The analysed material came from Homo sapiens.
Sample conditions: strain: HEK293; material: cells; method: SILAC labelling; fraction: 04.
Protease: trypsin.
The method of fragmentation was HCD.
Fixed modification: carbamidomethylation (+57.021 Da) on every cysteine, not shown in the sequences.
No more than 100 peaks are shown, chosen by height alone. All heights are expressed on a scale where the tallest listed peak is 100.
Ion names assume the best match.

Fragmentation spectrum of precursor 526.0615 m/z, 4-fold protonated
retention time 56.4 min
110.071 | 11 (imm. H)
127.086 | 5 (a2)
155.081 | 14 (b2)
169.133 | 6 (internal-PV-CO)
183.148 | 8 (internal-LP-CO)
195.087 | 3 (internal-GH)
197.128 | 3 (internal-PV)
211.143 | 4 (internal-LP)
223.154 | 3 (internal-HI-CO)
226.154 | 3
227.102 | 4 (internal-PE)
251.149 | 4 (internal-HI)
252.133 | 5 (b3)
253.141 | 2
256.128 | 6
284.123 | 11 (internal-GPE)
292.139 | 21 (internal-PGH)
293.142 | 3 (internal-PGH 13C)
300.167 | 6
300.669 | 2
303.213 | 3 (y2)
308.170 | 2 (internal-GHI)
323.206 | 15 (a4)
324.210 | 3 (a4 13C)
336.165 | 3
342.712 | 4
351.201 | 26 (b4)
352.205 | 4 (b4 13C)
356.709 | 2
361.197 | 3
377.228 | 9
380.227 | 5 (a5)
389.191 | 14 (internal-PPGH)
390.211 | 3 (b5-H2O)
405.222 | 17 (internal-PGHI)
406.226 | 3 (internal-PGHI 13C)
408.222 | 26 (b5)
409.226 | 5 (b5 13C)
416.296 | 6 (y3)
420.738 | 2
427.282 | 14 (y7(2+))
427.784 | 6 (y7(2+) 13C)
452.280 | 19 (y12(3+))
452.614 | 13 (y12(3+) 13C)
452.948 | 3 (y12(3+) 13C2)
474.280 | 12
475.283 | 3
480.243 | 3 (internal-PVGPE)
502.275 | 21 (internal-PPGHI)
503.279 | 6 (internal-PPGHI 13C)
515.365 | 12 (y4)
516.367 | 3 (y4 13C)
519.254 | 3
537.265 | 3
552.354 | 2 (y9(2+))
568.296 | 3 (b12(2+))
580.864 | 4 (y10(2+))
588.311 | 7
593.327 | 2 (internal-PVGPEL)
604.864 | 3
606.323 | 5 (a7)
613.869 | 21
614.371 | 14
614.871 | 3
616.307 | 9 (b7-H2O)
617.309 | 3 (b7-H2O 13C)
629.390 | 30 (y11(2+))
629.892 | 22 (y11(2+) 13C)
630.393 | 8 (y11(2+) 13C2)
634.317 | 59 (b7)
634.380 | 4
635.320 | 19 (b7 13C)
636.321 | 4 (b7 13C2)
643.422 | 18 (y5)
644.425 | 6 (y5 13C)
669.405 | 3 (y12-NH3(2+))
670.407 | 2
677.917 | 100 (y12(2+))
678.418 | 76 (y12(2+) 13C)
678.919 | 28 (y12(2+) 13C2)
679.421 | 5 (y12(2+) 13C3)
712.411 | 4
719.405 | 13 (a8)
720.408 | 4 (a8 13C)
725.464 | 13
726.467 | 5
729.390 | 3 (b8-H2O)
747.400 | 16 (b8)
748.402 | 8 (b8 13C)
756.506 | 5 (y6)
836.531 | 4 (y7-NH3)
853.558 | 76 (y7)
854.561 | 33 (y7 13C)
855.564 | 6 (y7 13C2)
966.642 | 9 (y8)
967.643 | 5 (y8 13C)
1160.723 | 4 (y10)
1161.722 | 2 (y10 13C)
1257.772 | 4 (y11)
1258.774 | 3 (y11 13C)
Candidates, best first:
1. PGPVGPELPPGHIPIQVIRK	very strong
Precursor error: -1.8 ppm | Matched intensity: 87% | Cleavages seen: 16 of 19 | From protein: BAG family molecular chaperone regulator 3 (BAG3, O95817) | Location: 325-344 | Measured neutral mass: 2100.217 Da | Order not shown by the fragments: P1-G2, P6-E7, R19-K20